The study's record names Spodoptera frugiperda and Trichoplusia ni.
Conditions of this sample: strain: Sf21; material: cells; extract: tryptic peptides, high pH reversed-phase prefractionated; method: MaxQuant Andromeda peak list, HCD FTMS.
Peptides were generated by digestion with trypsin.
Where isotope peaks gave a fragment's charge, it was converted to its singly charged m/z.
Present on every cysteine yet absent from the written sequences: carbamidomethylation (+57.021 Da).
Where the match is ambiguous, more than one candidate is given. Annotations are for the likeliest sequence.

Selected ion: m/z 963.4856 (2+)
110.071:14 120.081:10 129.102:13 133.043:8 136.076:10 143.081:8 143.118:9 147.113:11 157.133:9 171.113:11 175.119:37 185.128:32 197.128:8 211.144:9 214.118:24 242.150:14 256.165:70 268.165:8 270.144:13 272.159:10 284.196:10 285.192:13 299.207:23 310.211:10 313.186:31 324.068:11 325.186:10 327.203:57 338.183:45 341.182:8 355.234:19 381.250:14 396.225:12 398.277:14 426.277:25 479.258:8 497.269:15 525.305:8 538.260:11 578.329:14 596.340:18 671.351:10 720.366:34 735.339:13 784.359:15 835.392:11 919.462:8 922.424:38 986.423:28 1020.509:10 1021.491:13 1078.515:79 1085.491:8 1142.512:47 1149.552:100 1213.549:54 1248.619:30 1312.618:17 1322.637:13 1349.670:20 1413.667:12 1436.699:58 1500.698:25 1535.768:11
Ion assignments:
- Y immonium, 136.08
- a(2), 157.13
- y(1), 175.12
- b(2), 185.13
- internal-AAA, 214.12
- internal-AAV, 242.15
- b(3), 256.17
- internal-TVA, 272.16
- a(4), 299.21
- internal-AAAV, 313.19
- b(4), 327.20
- y(2), 338.18
- y(4), 538.26
- b(7)-H2O, 596.34
- y(6)-CH4SO, 720.37
- y(6), 784.36
- y(7)-CH4SO, 835.39
- y(8)-CH4SO, 922.42
- y(8), 986.42
- y(9)-CH4SO, 1021.49
- y(10)-CH4SO, 1078.52
- y(9), 1085.49
- y(10), 1142.51
- y(11)-CH4SO, 1149.55
- y(11), 1213.55
- y(12)-CH4SO, 1248.62
- y(12), 1312.62
- y(13)-CH4SO, 1349.67
- y(13), 1413.67
- y(14)-CH4SO, 1436.70
- y(14), 1500.70
- y(15)-CH4SO, 1535.77
Best hit: LAAAVSTVAGVSDM[Oxidation]VAEYR
Reliability: 99%
Formula: C82H136N22O29S
Error: +0.1 ppm
Share of listed intensity explained: 73%
Backbone bonds with an ion: 14 of 18
Observed mass: 1924.957 Da
Stretches of unproven order: L1-A2, S12-D13, M14-V15, A16-E17